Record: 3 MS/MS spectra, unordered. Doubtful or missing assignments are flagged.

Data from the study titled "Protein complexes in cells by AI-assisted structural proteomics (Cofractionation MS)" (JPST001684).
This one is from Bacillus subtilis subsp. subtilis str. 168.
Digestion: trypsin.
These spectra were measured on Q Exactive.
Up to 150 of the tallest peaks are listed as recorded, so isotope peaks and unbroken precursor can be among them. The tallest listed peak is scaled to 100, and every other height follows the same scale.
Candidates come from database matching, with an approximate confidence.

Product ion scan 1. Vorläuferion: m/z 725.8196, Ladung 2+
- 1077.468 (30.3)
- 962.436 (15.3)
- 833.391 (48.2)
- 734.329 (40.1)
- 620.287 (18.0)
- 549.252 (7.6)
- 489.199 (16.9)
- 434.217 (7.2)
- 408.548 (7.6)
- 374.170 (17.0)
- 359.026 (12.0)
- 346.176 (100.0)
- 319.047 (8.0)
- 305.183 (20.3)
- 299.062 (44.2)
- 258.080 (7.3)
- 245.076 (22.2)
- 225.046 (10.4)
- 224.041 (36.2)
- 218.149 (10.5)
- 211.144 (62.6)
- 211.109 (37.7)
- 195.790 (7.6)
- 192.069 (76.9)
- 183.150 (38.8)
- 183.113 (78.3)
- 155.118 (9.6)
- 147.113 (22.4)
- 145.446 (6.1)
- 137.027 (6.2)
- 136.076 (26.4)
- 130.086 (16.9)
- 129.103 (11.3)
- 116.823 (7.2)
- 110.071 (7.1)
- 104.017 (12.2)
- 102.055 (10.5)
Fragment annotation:
* 147.113 = y1+ +K
* 218.149 = y2+ +A
* 305.183 = y3+ +S
* 434.217 = y4+ +E
* 549.252 = y5+ +D
* 620.287 = y6+ +A
* 734.329 = y7+ +N
* 833.391 = y8+ +V
* 962.436 = y9+ +E
* 1077.468 = y10+ +D
* 211.109 = b2+ +N[-17.0265]L
* 374.170 = b3+ +Y
* 489.199 = b4+ +D
* 129.103 = y1-H2O+
* 130.086 = y1-NH3+
* 183.113 = a2+
* 346.176 = a3+
* 245.076 = internal-DE
* 102.055 = imm(E)
* 136.076 = imm(Y)
Ranked matches:
  N[-17.0265]LYDEVNADESAK (75%)

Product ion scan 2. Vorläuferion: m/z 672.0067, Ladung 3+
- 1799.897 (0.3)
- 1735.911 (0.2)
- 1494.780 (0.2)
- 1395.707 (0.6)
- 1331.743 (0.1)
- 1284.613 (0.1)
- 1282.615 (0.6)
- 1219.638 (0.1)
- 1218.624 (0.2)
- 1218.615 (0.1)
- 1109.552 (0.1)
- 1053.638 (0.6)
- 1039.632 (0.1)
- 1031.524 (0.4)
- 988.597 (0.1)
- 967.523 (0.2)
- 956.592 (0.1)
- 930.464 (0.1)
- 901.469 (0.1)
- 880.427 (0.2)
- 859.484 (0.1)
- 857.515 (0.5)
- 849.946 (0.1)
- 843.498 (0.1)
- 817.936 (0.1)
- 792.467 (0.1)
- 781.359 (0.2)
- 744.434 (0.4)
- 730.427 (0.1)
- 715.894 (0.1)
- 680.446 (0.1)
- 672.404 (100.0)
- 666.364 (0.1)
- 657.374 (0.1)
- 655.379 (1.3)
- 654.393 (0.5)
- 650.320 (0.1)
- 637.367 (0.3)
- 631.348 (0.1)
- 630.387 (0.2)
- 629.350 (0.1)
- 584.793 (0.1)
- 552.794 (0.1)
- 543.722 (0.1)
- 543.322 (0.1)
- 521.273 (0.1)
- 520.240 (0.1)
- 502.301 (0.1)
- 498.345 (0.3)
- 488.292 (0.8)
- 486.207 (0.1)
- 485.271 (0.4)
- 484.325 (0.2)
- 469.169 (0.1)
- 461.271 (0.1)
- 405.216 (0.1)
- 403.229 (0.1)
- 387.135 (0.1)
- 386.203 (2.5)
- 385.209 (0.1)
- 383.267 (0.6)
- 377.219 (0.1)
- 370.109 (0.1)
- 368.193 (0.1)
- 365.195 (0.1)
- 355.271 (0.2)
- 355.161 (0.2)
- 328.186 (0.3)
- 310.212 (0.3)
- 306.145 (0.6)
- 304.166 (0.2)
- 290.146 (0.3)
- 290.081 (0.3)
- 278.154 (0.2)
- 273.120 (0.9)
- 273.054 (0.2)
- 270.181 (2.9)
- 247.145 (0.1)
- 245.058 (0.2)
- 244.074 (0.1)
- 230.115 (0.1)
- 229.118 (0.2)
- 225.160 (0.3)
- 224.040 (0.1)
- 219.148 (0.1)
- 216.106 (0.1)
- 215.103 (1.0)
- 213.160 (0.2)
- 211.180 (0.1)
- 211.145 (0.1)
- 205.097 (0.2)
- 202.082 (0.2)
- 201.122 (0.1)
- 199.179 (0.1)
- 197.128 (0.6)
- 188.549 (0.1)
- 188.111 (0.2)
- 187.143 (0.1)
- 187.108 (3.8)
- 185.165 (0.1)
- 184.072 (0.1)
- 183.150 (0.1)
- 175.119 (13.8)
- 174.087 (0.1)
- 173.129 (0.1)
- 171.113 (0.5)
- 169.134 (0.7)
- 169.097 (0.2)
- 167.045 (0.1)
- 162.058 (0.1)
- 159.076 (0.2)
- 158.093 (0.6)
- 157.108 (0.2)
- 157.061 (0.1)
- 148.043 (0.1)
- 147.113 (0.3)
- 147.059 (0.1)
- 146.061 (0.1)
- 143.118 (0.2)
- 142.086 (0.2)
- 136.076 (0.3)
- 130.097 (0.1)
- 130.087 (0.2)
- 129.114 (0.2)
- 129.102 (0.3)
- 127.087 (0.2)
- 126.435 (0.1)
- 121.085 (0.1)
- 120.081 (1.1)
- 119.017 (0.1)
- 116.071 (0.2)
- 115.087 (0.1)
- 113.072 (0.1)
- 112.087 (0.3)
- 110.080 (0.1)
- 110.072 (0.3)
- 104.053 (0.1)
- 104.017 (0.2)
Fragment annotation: none made
Ranked matches: unidentified

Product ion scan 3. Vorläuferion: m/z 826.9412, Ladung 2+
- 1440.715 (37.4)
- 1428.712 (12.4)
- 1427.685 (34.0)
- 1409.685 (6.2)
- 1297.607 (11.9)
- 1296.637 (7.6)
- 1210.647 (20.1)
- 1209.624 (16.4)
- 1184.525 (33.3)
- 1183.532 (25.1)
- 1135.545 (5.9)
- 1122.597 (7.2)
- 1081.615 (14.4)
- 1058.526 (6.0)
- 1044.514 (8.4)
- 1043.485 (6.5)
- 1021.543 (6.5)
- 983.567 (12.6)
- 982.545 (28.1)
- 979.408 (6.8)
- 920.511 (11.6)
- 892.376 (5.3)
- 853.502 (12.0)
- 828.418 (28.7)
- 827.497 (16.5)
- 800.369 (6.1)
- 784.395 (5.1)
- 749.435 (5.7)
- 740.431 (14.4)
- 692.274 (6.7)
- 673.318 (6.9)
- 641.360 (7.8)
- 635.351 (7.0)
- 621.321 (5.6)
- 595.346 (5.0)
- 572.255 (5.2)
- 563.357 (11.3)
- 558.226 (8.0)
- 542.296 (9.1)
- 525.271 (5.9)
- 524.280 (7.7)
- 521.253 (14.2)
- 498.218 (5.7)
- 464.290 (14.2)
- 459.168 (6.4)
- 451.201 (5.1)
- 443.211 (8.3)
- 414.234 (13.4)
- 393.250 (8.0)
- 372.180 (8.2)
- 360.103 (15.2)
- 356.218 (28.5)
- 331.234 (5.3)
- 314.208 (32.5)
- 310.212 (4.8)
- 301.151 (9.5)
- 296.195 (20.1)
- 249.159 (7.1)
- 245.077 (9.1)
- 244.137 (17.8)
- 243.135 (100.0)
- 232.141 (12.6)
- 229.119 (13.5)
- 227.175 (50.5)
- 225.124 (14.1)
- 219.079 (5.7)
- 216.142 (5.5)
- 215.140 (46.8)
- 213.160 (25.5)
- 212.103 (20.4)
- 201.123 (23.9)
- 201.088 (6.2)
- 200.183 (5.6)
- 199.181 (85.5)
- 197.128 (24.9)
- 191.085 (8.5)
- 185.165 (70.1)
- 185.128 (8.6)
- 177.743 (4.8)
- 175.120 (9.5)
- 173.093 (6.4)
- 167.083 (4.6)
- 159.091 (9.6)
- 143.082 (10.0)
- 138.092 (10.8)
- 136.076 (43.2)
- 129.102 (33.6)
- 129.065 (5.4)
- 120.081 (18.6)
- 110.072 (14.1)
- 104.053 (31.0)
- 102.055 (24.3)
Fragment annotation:
* 301.151 = y3+ +N[-17.0265]GK
* 414.234 = y4+ +L
* 542.296 = y5+ +Q
* 641.360 = y6+ +V
* 740.431 = y7+ +V
* 853.502 = y8+ +I
* 982.545 = y9+ +E
* 1081.615 = y10+ +V
* 1210.647 = y11+ +E
* 1440.715 = y13+ +DD
* 213.160 = b2+ +LV
* 443.211 = b4+ +DD
* 572.255 = b5+ +E
* 800.369 = b7+ +VE
* 129.102 = y1-H2O+
* 525.271 = y5-NH3+
* 185.165 = a2+
* 360.103 = internal-DDE
* 459.168 = internal-VDDE
* 102.055 = imm(E)
Ranked matches:
  LVDDEVEIVVQLN[-17.0265]GK (70%)